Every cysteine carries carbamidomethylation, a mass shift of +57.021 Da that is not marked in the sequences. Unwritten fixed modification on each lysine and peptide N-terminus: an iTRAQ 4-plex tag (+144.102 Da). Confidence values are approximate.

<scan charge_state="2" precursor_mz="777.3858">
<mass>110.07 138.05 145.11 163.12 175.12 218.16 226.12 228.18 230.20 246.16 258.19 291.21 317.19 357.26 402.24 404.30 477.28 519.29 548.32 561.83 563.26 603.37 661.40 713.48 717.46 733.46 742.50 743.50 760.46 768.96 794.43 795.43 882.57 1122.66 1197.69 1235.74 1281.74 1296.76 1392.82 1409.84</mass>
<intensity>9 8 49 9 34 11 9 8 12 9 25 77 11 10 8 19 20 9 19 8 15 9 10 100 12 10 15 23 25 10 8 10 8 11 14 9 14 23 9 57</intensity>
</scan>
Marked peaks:
y1: 291.21
whole tag: 145.11
y3: 477.28
y4: 548.32
b4: 563.26
a1: 218.16
b2: 317.19
y5: 661.40
b1: 246.16
y2-H2O: 402.24
Putative peptide: TAMDNSEIAGEK
How sure: high, 99%
Calculated monoisotopic mass: 1552.7647 Da
Explained intensity: 30%
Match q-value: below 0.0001
Protein match: MICOS complex subunit Mic60 (Immt, Q8CAQ8)
Location: 257-268
Species: Mus musculus
Residues the ladder does not order: M3-D4, N5-E7, G10-E11

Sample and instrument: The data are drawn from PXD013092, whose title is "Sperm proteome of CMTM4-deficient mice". The sample comes from Mus musculus. Experimental condition: material: sperm; itraq mix: Cmtm4 knockout and wild type. The proteins had been digested by trypsin. The instrument used was Q Exactive.